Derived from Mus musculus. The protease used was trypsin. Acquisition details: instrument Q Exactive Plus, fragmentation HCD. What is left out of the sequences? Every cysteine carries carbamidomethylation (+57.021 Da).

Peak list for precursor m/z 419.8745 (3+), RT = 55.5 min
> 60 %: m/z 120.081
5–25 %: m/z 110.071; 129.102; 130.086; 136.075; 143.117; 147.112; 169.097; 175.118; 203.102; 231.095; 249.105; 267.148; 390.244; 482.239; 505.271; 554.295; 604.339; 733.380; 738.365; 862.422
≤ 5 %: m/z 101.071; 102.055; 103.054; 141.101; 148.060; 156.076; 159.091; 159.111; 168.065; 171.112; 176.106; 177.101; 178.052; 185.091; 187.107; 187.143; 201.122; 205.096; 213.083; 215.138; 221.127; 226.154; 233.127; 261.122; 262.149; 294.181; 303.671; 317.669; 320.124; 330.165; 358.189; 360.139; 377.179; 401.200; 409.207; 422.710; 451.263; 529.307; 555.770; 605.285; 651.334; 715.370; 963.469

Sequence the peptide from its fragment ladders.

The precursor ion at m/z 419.8745 carries charge 3+, so its neutral mass is 1256.602 Da.

y series, C-terminal residue first, counted from water plus a proton (19.018):
y1 147.112: +128.094 = K
y3 390.244: +243.132 = a gap that fits D + K, or R + S (order open)
y4 505.271: +115.027 = D
y5 604.339: +99.068 = V
y6 733.380: +129.041 = E
y7 862.422: +129.042 = E
y8 963.469: +101.047 = T
Step from the last y ion to MH+: 294.14 = possibly F + F

From these steps alone: [294.14]TEEVD[243.132]K.

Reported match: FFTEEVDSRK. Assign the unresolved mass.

294.14 Da is FF, whose residues add up to 294.137.
243.132 Da is SR, whose residues add up to 243.133.
Calculated mass 1256.604 Da; observed 1256.602 Da.

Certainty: 99%
Matched peaks: [(147.112, "y1"), (390.244, "y3"), (505.271, "y4"), (604.339, "y5"), (733.380, "y6"), (862.422, "y7"), (963.469, "y8"), (482.239, "y8^2"), (555.770, "y9^2"), (129.102, "y1-18"), (130.086, "y1-17"), (715.370, "y6-18"), (358.189, "y6-18^2"), (422.710, "y7-18^2"), (267.148, "a2"), (203.102, "internal TE-28"), (231.095, "internal TE"), (360.139, "internal TEE"), (102.055, "imm. E"), (120.081, "imm. F")]